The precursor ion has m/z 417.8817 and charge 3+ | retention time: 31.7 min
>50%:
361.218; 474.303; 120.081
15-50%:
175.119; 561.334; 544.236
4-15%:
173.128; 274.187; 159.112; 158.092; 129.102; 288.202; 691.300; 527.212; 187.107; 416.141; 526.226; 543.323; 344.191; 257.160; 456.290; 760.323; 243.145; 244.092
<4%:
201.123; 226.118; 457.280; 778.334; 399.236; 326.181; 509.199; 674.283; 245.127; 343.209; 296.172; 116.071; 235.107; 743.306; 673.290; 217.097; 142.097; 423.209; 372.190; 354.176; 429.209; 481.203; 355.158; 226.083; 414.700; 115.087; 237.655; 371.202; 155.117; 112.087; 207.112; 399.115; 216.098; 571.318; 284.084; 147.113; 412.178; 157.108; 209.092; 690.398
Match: KNQ[Deamidated]GDFSLSVR (highly likely, 90%); or KN[Deamidated]QGDFSLSVR (less likely, 5%)
Localization is not certain.
Modifications: deamidation on Q3
Chemical formula: C53H86N16O19
Theoretical neutral mass: 1250.6255 Da
Precursor error: -1.8 ppm
Explained intensity: 88%
Protein match: Tyrosine-protein phosphatase non-receptor type 6 (PTPN6, P29350)
Residues: 34-44
Observed mass: 1250.623 Da
Order not shown by the fragments: K1-N2
Fragment assignments (best match): 175.119 y1; 274.187 y2; 361.218 y3; 474.303 y4; 237.655 y4++; 561.334 y5; 243.145 b2; 372.190 b3; 429.209 b4; 544.236 b5; 691.300 b6; 778.334 b7; 157.108 y1-H2O; 158.092 y1-NH3; 257.160 y2-NH3; 343.209 y3-H2O; 456.290 y4-H2O; 457.280 y4-NH3; 543.323 y5-H2O; 690.398 y6-H2O; 226.118 b2-NH3; 354.176 b3-H2O; 355.158 b3-NH3; 412.178 b4-NH3; 526.226 b5-H2O; 527.212 b5-NH3; 673.290 b6-H2O; 674.283 b6-NH3; 760.323 b7-H2O; 344.191 a3; 159.112 int SV-CO; 173.128 int SL-CO; 187.107 int SV; 201.123 int SL; 207.112 int FS-CO; 216.098 int NQ[Deamidated]-CO; 217.097 int FS-H2O; 235.107 int FS; 244.092 int NQ[Deamidated]; 416.141 int NQ[Deamidated]GD; 112.087 imm(R-NH3); 120.081 imm(F)

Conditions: Sample species: Homo sapiens. Protease used: trypsin. Frag. method: HCD.